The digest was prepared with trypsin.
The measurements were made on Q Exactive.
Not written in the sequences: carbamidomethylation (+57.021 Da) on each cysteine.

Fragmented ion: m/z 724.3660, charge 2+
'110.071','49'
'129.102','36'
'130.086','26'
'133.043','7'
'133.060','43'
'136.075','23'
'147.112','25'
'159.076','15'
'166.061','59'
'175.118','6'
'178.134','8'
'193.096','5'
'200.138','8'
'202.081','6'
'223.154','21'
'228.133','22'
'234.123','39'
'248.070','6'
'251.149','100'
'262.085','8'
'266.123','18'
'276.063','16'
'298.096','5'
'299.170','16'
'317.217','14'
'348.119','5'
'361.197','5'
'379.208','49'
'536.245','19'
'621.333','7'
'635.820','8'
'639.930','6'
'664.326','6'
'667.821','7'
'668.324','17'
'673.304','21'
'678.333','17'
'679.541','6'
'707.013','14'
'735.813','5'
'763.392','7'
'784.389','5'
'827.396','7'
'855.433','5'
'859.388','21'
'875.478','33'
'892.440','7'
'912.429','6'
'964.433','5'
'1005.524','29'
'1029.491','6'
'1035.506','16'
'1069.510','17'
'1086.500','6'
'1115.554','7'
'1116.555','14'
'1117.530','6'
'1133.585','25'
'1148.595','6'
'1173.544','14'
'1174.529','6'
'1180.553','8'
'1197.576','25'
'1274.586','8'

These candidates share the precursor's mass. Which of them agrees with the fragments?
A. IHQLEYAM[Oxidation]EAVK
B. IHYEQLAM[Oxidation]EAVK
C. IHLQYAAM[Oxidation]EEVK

The answer is A.

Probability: 0.99
Annotated peaks: 110.07 imm(H), 129.10 y1-H2O+, 130.09 y1-NH3+, 136.08 imm(Y), 147.11 y1+, 223.15 a2+, 251.15 b2+, 317.22 y3+, 348.12 int(AM[Oxidation]E), 361.20 b3-H2O+, 379.21 b3+, 621.33 b5+, 635.82 y11-CH4SO++, 664.33 y6+, 667.82 y11++, 763.39 y7-CH4SO+, 784.39 b6+, 827.40 y7+, 855.43 b7+, 892.44 y8-CH4SO+, 1005.52 y9-CH4SO+, 1069.51 y9+, 1133.59 y10-CH4SO+, 1180.55 y10-NH3+, 1197.58 y10+